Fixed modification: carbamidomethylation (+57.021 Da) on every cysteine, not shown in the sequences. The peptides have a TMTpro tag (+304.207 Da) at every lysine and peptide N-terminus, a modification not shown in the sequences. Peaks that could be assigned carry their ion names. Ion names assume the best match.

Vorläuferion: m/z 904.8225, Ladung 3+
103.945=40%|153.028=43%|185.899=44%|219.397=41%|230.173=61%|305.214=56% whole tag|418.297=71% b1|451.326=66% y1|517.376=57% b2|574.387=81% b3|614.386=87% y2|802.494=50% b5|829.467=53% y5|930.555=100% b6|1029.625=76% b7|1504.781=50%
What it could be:
- IVGLDQVTGM[Oxidation]TETAFGSAYK (90%)
Mass error: +4.4 ppm; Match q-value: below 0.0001; Observed mass: 2711.446 Da; Order taken from the database: L4-D5, T8-F15, G16-A18

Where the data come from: The sample material stems from Mus musculus. The enzyme used for digestion was trypsin. Tandem mass spectra were obtained on Orbitrap Fusion Lumos.